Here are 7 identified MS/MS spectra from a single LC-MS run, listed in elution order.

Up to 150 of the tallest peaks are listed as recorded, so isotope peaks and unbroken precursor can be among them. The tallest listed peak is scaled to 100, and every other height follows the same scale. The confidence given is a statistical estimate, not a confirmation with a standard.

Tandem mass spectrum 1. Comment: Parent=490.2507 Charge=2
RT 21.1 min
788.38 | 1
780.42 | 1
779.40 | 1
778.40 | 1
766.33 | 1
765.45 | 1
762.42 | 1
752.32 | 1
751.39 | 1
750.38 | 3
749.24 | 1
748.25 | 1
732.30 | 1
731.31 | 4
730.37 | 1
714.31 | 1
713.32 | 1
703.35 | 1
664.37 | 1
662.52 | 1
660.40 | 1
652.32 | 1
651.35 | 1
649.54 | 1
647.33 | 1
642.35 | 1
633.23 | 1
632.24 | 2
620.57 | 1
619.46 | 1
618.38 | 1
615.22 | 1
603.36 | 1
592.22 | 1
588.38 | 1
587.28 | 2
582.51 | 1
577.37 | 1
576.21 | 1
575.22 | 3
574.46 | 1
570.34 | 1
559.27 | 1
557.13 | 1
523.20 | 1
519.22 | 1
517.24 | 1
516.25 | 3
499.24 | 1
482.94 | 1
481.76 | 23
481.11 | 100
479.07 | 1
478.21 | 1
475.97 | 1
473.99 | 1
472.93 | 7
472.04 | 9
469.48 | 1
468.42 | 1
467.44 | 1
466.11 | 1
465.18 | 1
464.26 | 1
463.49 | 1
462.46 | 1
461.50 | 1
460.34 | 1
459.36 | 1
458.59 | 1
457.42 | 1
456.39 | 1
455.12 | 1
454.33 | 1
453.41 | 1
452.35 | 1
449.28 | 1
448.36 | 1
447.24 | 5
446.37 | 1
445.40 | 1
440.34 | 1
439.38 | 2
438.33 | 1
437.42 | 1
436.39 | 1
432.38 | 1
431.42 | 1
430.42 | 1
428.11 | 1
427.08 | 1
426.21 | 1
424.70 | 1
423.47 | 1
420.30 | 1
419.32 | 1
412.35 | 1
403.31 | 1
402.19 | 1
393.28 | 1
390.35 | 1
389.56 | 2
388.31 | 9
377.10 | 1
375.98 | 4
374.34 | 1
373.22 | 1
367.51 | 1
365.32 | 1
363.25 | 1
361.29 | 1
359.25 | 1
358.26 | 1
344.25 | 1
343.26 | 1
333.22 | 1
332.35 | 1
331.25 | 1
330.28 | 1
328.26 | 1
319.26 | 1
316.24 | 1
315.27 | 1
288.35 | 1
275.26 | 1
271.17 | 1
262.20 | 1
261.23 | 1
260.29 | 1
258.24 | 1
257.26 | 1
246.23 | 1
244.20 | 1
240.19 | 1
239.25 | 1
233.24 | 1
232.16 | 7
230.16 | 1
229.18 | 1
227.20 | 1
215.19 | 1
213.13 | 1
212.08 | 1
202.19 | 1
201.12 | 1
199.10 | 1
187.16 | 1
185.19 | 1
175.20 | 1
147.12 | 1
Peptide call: QTYAQGVGR, 0.99
What each peak is:
y2 +GR: 232.16
y4 +GV: 388.31
y5 +Q: 516.25
y7 +YA: 750.38
b4-NH3: 447.24
b5-NH3: 575.22
b6-NH3: 632.24
b7-NH3: 731.31
p-H2O(2+): 481.11
b4-NH3+i: 448.36
y5+i: 517.24
b5-NH3+i: 576.21
b6-NH3+i: 633.23
b7-NH3+i: 732.30
y7+i: 751.39

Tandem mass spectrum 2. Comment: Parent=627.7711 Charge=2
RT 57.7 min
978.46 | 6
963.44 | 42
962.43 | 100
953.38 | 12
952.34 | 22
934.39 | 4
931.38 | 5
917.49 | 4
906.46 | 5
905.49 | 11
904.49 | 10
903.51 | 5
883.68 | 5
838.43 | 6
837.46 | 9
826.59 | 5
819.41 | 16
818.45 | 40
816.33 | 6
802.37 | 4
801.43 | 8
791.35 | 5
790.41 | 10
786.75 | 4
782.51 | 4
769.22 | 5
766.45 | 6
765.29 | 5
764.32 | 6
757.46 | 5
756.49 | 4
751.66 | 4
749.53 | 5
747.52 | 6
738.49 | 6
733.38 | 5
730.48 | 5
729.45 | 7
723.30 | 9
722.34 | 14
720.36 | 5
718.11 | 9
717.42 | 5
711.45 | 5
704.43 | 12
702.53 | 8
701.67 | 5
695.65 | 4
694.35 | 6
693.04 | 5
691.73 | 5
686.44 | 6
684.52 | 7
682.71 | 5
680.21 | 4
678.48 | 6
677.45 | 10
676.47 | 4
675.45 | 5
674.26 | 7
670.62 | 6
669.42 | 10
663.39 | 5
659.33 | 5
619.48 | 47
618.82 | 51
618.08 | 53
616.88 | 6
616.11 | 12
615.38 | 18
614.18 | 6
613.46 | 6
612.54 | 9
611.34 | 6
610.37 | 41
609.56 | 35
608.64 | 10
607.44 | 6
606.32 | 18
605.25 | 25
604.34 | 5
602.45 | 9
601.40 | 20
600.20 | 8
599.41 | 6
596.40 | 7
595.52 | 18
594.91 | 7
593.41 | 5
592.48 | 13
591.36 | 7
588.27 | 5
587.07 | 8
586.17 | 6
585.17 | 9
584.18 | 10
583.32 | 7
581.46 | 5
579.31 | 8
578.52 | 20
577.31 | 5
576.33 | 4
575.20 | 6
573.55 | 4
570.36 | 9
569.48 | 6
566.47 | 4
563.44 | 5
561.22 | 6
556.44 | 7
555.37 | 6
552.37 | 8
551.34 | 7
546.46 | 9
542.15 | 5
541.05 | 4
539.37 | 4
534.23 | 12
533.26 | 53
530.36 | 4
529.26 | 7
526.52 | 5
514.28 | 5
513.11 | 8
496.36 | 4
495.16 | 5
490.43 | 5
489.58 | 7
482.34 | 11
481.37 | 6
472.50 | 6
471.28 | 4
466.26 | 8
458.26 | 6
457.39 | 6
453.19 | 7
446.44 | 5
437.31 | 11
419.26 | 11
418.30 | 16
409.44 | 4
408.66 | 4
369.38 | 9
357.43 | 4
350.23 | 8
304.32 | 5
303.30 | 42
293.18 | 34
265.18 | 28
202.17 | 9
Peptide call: YEGSWVDDQR, 0.99
What each peak is:
y2 +QR: 303.30
y3 +D: 418.30
y4 +D: 533.26
y6 +WV: 818.45
y7 +S: 905.49
y8 +G: 962.43
y9(2+) +E: 546.46
b2 +YE: 293.18
b3 +G: 350.23
b4 +S: 437.31
b6 +WV: 722.34
b7 +D: 837.46
b8 +D: 952.34
y6-NH3: 801.43
b5-H2O: 605.25
b6-H2O: 704.43
b8-H2O: 934.39
a2: 265.18
p-H2O(2+): 618.82
y4+i: 534.23
y6-NH3+i: 802.37
b7+i: 838.43
y7+i: 906.46
b8+i: 953.38
y8+i: 963.44

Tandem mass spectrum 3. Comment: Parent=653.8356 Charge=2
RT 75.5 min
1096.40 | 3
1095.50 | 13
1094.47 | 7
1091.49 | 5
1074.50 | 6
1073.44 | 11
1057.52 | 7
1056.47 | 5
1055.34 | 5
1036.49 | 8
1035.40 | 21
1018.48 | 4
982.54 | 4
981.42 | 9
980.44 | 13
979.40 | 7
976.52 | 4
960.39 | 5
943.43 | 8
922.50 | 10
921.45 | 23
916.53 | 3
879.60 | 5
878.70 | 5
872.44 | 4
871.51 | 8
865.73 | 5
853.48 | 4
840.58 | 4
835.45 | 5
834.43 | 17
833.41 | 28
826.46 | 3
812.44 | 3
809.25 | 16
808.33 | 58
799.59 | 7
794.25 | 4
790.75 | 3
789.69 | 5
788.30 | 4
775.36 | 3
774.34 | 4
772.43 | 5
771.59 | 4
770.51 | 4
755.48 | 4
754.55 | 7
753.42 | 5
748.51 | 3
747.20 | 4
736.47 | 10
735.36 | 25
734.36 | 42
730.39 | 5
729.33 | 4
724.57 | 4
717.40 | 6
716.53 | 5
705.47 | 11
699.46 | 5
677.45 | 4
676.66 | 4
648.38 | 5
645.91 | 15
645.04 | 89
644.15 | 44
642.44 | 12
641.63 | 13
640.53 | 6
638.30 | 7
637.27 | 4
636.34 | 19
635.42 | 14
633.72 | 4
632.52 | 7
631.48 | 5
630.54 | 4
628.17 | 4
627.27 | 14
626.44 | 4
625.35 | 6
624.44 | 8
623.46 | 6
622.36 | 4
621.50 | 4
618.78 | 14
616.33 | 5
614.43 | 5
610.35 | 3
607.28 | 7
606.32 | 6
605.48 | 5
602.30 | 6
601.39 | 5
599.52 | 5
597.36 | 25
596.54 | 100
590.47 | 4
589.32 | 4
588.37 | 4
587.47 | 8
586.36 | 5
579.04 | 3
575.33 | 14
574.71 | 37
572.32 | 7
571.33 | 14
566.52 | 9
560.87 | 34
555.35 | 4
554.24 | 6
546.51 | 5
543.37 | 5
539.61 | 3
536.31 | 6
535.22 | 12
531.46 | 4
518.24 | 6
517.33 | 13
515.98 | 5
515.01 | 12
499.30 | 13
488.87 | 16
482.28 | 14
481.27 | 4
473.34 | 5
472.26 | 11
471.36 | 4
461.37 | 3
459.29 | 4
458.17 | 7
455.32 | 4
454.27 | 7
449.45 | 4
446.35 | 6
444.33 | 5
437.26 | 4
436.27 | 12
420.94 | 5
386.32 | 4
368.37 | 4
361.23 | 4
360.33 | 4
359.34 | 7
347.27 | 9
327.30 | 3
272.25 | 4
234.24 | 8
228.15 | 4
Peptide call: SALNLC[+57.0215]SDVISK, 0.99
What each peak is:
y2 +SK: 234.24
y3 +I: 347.27
y4 +V: 446.35
y6 +SD: 648.38
y7 +C[+57.0215]: 808.33
y8 +L: 921.45
y9 +N: 1035.40
y10(2+) +L: 574.71
b3 +SAL: 272.25
b5 +NL: 499.30
b9: 960.39
b10 +I: 1073.44
b5-H2O: 481.27
b5-NH3: 482.28
b10-NH3: 1056.47
p-H2O(2+): 645.04
y7+i: 809.25
y8+i: 922.50
y9+i: 1036.49
b10+i: 1074.50

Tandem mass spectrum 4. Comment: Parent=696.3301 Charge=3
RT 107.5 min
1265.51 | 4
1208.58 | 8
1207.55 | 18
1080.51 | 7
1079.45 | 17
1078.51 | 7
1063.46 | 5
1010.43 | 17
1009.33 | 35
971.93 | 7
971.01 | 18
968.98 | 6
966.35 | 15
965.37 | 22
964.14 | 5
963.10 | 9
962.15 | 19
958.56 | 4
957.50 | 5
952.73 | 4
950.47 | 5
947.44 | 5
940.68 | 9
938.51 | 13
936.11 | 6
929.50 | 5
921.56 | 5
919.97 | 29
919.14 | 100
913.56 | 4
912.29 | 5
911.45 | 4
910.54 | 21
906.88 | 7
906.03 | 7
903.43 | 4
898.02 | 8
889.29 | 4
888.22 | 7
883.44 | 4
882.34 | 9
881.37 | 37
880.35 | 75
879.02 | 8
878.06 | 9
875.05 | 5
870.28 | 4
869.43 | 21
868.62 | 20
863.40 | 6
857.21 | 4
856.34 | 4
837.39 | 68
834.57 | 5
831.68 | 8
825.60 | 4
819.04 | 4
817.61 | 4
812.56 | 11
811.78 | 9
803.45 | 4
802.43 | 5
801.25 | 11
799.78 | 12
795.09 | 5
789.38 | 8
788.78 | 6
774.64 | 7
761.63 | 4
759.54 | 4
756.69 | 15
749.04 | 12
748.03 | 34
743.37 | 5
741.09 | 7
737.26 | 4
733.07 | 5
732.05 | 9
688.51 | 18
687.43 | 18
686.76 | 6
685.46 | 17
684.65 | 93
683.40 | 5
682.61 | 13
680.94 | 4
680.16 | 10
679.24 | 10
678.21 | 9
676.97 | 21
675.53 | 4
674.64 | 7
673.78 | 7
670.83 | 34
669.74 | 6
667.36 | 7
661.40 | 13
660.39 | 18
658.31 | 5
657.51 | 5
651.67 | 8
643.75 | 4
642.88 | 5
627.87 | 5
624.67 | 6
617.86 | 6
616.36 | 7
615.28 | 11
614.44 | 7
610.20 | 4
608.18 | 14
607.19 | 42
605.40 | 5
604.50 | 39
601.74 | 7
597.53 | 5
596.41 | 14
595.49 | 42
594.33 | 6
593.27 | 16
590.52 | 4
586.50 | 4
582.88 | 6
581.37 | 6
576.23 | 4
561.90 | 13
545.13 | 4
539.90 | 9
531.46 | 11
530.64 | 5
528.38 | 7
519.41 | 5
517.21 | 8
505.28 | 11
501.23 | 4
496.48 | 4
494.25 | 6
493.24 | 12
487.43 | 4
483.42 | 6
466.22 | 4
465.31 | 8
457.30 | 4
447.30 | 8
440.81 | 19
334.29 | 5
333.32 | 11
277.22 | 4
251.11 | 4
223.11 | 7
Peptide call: SYTLKPGSMIEWSNC[+57.0215]WK, 0.99
What each peak is:
y3 +C[+57.0215]WK: 493.24
y4 +N: 607.19
y6 +WS: 880.35
y6(2+): 440.81
y7 +E: 1009.33
y7(2+): 505.28
y8(2+) +I: 561.90
y10(2+) +SM: 670.83
y12(2+) +PG: 748.03
y13(2+) +K: 811.78
y14(2+) +L: 868.62
y15(2+) +T: 919.14
b2 +SY: 251.11
b4 +TL: 465.31
b5 +K: 593.27
b9: 965.37
b10 +I: 1078.51
b10(2+): 539.90
b11 +E: 1207.55
b11(2+): 604.50
b15(2+): 878.06
b16(2+) +W: 971.01
b5-NH3: 576.23
b11-H2O(2+): 595.49
b12-H2O(2+): 688.51
b5+i: 594.33
y4+i: 608.18
y6+i: 881.37
b9+i: 966.35
y7+i: 1010.43
b11+i: 1208.58

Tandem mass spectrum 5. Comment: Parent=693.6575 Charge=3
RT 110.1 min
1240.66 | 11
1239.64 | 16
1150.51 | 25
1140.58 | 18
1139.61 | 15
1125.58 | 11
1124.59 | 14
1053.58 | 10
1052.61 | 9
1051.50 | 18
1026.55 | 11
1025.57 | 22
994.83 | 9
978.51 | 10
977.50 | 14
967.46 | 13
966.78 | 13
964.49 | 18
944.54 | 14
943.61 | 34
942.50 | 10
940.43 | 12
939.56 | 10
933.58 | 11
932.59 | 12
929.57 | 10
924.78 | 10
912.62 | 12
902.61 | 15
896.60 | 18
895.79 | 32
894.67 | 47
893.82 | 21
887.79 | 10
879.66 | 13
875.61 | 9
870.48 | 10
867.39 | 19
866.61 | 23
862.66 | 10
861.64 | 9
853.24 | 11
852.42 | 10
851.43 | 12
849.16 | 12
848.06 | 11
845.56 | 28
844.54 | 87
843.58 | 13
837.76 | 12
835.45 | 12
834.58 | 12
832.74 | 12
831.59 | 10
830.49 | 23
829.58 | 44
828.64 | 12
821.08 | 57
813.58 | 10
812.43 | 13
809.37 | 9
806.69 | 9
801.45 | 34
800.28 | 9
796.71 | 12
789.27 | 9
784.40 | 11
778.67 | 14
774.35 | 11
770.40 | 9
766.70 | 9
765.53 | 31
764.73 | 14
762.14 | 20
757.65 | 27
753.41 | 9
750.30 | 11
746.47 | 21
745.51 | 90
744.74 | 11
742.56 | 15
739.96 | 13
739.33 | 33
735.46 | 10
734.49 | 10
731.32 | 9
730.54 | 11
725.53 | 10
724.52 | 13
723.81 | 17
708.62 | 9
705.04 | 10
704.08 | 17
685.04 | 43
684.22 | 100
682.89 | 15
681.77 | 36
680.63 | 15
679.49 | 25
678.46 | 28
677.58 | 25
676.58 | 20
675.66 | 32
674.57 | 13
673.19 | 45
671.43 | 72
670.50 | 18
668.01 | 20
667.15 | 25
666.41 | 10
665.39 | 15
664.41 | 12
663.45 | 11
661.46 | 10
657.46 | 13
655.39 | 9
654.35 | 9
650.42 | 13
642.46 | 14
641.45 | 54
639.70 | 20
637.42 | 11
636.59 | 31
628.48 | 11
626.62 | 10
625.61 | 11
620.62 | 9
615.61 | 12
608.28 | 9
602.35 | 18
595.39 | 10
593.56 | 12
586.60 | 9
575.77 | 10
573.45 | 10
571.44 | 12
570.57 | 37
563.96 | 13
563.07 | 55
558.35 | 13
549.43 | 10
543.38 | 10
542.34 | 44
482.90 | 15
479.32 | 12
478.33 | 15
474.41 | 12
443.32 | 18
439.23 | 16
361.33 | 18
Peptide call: KQWSNWVDAYQAYYEK, 0.99
What each peak is:
y3 +YEK: 439.23
y4 +Y: 602.35
y5 +A: 673.19
y6 +Q: 801.45
y7 +Y: 964.49
y9 +DA: 1150.51
y9(2+): 575.77
b3 +KQW: 443.32
b7: 929.57
b9(2+) +DA: 558.35
b11(2+) +YQ: 704.08
b12(2+) +A: 739.33
b13(2+) +Y: 821.08
b14(2+) +Y: 902.61

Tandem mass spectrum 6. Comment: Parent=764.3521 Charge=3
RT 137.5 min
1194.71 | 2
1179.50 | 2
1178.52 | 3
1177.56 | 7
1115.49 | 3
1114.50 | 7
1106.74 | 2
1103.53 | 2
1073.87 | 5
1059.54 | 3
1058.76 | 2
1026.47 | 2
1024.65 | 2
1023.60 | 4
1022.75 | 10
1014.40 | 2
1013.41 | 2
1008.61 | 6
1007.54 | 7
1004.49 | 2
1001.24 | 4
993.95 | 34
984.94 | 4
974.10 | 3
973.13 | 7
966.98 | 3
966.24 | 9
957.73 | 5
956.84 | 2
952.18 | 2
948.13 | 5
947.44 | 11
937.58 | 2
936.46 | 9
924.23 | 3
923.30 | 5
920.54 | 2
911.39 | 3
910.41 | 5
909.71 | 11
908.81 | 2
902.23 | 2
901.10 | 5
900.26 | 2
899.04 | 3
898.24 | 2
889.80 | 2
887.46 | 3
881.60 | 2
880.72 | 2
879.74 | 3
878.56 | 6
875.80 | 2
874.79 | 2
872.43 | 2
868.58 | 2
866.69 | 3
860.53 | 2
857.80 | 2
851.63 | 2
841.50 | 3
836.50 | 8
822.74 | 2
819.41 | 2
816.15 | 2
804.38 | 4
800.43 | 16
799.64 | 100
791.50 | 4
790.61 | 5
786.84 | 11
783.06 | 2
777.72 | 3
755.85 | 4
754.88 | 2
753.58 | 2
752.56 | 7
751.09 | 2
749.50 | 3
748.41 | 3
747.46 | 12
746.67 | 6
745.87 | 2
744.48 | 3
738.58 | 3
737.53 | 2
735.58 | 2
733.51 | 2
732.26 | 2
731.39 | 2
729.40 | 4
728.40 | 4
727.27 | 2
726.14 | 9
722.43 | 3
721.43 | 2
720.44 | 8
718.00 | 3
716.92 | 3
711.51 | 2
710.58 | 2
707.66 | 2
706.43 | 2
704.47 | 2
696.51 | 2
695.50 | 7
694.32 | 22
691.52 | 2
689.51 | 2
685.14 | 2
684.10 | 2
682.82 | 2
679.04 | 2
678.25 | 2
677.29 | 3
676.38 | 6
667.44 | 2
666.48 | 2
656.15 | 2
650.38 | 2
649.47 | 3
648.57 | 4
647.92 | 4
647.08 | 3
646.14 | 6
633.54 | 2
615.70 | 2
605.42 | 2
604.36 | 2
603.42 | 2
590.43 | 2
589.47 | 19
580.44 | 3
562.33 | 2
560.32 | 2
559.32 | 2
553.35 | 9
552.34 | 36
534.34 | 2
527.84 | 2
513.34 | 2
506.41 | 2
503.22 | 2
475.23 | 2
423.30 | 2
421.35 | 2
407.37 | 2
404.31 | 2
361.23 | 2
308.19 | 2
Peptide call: SC[+57.0215]ILGYFC[+57.0215]LPC[+57.0215]TVC[+57.0215]NVATR, 0.99
What each peak is:
y5: 560.32
y6 +C[+57.0215]: 720.44
y7 +V: 819.41
y10 +PC[+57.0215]T: 1177.56
y10(2+): 589.47
y12(2+) +C[+57.0215]L: 726.14
y13(2+) +F: 799.64
y15(2+) +GY: 909.71
y16(2+) +L: 966.24
y17(2+) +I: 1022.75
b3 +SC[+57.0215]I: 361.23
b6 +LGY: 694.32
b7 +F: 841.50
b9 +C[+57.0215]L: 1114.50
b13(2+): 786.84
b6+i: 695.50
y6+i: 721.43
b9+i: 1115.49
y10+i: 1178.52

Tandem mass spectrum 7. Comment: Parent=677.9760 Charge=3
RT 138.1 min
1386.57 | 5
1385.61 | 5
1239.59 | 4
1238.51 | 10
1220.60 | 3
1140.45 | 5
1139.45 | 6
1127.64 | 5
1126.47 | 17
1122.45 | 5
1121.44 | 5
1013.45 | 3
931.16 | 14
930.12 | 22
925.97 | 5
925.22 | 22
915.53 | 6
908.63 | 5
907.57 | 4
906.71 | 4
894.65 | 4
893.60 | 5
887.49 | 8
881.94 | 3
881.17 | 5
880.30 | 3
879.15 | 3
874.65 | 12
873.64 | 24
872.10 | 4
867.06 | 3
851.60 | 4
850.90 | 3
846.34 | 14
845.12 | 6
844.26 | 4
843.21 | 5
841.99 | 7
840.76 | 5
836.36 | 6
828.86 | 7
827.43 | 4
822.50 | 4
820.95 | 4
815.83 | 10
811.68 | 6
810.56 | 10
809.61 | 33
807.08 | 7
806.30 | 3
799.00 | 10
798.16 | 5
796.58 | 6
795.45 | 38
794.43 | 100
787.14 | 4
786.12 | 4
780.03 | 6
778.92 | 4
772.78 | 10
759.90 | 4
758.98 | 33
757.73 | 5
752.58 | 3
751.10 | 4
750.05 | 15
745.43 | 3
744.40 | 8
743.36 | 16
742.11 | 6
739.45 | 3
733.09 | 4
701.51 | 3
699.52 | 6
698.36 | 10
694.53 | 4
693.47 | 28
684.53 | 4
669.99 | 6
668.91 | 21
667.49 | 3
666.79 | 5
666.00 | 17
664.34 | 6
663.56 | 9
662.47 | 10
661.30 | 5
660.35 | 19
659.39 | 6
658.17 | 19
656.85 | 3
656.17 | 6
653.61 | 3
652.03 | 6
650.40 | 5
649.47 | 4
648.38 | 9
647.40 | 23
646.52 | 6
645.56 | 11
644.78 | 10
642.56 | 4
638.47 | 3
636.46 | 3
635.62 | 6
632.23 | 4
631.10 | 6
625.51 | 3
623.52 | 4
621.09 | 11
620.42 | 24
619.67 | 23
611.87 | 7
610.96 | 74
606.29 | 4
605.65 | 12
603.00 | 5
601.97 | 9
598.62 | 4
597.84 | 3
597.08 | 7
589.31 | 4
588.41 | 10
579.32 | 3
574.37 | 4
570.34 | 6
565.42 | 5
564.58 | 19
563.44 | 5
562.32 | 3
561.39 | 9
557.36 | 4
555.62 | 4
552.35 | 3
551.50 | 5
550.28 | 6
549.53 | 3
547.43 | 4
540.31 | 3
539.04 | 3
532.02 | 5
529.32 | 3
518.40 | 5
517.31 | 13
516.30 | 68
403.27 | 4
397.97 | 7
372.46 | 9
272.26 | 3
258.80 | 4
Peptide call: DSEAFNSATDTVFMPFPR, 0.99
What each peak is:
y2 +PR: 272.26
y4 +PF: 516.30
y5 +M: 647.40
y6 +F: 794.43
y7 +V: 893.60
y10(2+) +TDT: 605.65
y14(2+): 815.83
b4: 403.27
b5 +F: 550.28
b8 +NSA: 822.50
b11 +TDT: 1139.45
b12 +V: 1238.51
b12(2+): 619.67
b13 +F: 1385.61
b13(2+): 693.47
b14(2+) +M: 758.98
b11-H2O(2+): 561.39
b12-H2O(2+): 610.96
b14-H2O(2+): 750.05
y4+i: 517.31
y5+i: 648.38
y6+i: 795.45
b11+i: 1140.45
b12+i: 1239.59
b13+i: 1386.57

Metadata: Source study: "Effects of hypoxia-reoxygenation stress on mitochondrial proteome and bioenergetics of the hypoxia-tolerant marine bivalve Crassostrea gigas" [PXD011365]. Taxonomy: Magallana gigas. Conditions of this sample: material: gill mitochondria; extract: phosphoprotein-enriched mitochondrial proteins. For digestion, trypsin was used. Spectra were acquired by CID fragmentation. Fragment masses are of low resolution, good to about 0.5 m/z.